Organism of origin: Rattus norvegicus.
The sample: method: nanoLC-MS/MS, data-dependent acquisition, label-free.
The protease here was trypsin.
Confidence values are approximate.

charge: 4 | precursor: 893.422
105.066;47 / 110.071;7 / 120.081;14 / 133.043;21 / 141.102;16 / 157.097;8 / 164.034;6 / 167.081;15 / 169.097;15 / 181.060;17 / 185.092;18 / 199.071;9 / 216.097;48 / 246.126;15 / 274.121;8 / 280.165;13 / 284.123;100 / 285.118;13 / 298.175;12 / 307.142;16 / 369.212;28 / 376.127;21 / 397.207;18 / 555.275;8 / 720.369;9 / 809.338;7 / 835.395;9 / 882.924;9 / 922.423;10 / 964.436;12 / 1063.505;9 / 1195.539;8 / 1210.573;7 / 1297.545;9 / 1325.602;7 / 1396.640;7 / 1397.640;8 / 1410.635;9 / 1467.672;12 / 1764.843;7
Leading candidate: SQC(cam)LAEIEHDNIPADLPSIAADFVEDKE(cam)VC(cam)K
Probability: 20%
Also possible: SQC(cam)LAEIEHDNIPADLPSIAADFVEDK(cam)EVC(cam)K [20%]; something else [60%]
Positional isomers that this scan does not fully resolve.
Precursor neutral mass: 3569.659 Da
Peak assignments (top candidate):
* 284.123 = int PAD
* 216.097 = b2
* 369.212 = int PSIA
* 133.043 = imm(C(cam))
* 376.127 = b3
* 397.207 = int IPAD
* 307.142 = y2
* 120.081 = imm(F)
* 280.165 = int LPS-H2O
* 1467.672 = y12
* 298.175 = int LPS
* 964.436 = y7
* 199.071 = b2-NH3
* 1410.635 = b12
* 835.395 = y6
* 720.369 = y5
* 1297.545 = b11
* 1063.505 = y8
* 882.924 = y15^2
* 555.275 = int PSIAAD
* 1397.640 = y11 isotope
* 1210.573 = y9
* 110.071 = imm(H)
* 1396.640 = y11
* 1325.602 = y10
* 1764.843 = y15